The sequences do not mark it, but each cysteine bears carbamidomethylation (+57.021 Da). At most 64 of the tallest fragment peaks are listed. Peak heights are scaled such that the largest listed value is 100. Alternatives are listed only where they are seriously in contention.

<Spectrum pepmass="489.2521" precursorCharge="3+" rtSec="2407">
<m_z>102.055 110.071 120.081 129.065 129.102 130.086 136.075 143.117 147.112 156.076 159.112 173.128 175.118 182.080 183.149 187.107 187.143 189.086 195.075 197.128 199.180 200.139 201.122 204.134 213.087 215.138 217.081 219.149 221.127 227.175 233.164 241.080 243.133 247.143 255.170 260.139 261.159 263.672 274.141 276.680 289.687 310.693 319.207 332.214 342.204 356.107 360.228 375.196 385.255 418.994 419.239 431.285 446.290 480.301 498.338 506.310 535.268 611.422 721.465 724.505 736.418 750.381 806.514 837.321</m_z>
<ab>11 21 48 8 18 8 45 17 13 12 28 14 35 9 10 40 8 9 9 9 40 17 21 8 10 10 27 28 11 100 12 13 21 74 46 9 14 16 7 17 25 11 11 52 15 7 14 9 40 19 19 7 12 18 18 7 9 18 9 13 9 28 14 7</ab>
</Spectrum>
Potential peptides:
1) EEDACHLIIPLR (confidence 99%)
Modifications: only the fixed ones | Elemental formula: C63H104N18O20S | Calculated monoisotopic mass: 1464.7395 Da | Mass error: -3.4 ppm | Bond coverage: 6 of 11 | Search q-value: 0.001 | Organism: Homo sapiens | Precursor neutral mass: 1464.734 Da | Order taken from the database: E1-C5, P10-L11
Interpreted peaks:
m/z 102.055: a1
m/z 110.071: immonium H
m/z 175.118: y1
m/z 241.080: b2-H2O
m/z 356.107: b3-H2O
m/z 385.255: y3
m/z 431.285: y7(2+)
m/z 498.338: y4
m/z 611.422: y5
m/z 724.505: y6
m/z 837.321: b7-H2O

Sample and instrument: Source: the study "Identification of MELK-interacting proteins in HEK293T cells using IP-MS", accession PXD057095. The sample analysed here came from Homo sapiens. Protein cleavage by trypsin. MS2 spectra: HCD, acquired on Q Exactive HF.